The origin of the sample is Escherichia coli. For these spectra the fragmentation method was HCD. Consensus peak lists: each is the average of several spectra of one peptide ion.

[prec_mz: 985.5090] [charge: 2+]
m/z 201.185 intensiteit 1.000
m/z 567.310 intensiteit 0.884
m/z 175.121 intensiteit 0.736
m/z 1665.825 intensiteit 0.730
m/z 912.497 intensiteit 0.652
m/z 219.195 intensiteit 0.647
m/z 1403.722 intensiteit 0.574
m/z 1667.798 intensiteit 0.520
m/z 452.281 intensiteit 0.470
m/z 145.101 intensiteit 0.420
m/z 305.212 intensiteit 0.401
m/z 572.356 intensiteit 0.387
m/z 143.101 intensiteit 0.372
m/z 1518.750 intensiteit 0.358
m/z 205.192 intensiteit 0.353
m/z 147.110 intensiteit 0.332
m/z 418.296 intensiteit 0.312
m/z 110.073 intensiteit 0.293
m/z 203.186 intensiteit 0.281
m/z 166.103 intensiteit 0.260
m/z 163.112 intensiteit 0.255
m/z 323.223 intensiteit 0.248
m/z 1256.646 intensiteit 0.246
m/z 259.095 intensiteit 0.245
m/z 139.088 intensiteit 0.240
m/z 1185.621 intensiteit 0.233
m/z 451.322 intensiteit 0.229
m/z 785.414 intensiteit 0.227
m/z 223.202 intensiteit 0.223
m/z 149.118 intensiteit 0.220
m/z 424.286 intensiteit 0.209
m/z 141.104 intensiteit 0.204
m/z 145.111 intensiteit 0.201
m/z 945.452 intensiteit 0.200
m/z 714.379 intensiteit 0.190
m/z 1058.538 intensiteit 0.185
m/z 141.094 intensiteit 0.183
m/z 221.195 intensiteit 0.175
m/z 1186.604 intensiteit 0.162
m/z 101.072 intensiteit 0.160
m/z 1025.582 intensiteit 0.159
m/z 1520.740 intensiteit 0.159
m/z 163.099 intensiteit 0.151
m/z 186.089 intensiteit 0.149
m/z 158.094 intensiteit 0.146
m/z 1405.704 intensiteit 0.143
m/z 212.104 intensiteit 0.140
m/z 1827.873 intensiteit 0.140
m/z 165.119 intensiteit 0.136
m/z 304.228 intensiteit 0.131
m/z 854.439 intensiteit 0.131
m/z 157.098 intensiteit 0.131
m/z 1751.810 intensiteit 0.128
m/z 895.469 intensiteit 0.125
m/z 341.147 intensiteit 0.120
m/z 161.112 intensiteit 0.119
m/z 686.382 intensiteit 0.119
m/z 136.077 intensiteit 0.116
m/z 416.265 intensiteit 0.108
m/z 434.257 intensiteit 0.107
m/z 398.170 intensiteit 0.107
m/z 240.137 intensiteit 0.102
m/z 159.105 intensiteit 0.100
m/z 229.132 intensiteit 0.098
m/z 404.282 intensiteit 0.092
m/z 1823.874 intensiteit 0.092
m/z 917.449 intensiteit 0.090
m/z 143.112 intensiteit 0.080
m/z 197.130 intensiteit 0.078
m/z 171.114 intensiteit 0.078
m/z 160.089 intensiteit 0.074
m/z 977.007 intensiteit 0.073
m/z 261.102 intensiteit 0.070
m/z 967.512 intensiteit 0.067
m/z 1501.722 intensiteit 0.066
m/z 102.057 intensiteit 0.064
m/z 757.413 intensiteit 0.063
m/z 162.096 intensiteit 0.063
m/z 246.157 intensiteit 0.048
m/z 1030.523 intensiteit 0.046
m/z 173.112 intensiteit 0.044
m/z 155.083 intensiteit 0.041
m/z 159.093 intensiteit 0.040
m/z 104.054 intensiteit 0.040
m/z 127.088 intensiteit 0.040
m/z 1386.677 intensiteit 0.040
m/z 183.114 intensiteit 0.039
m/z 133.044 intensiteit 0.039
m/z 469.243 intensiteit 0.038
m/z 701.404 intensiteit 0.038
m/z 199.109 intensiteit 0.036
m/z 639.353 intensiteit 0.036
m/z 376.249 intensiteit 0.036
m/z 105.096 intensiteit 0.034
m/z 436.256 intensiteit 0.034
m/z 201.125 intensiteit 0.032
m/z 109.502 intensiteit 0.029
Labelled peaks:
102.057 imm(E)
133.044 imm(C(cam))
158.094 y1-NH3
175.121 y1
229.132 y2-NH3
246.157 y2
305.212 whole tag
341.147 internal PNE
398.170 internal PNEG
416.265 y4
424.286 a1
452.281 b1
567.310 b2
572.356 y6
686.382 a3
701.404 y7
714.379 b3
785.414 b4
895.469 y9-NH3
912.497 y9
917.449 a5
945.452 b5
977.007 precursor-NH3++
1025.582 y10
1058.538 b6
1185.621 y11
1256.646 y12
1403.722 y13
1501.722 y14-NH3
1518.750 y14
Peptide: (itraq8)-FDFAC(cam)LPNEGVGLAR (0.99)
Modifications: an iTRAQ 8-plex tag on the N-terminus and carbamidomethylation on C5 | Calculated mass: 1969.0034 Da | Intensity explained: 39% | Cleavages seen: 11 of 14 | Source protein: Phosphoenolpyruvate synthase (ppsA, P23538) | Protein positions: 497-511 | Protein's organism: Escherichia coli | Order not shown by the fragments: P7-N8, G10-V11, G12-L13